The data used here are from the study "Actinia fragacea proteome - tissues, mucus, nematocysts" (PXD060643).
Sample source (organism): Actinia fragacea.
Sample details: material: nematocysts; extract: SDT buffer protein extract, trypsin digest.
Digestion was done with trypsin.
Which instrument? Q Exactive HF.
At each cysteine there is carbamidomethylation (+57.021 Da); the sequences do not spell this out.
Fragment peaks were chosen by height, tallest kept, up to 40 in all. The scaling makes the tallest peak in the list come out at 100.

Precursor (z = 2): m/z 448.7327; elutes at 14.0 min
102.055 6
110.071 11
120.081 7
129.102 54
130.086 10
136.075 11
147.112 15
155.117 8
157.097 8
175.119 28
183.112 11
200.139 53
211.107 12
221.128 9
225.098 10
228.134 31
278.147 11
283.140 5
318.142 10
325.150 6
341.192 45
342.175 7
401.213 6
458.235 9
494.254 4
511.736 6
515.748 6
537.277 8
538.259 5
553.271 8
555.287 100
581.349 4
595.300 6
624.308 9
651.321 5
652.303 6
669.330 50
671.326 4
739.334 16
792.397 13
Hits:
  NLNPGPER (confident, 99%)
Chemical formula: C37H61N13O13 | Monoisotopic mass: 895.4512 Da | Bond coverage: 5 of 7 | Source protein: Nesprin-1-like (LOC116308019, A0A6P8J3K3) | Position in protein: 5445-5452 | Order not shown by the fragments: N1-L2, P6-E7
Peaks accounted for: 555.287 is y5 | 200.139 is a2 | 669.330 is y6 | 228.134 is b2 | 175.119 is y1 | 211.107 is b2-NH3 | 278.147 is y5++ | 458.235 is y4 | 537.277 is y5-H2O | 342.175 is b3 | 652.303 is y6-NH3 | 325.150 is b3-NH3 | 102.055 is immonium E | 401.213 is y3 | 538.259 is y5-NH3 | 651.321 is y6-H2O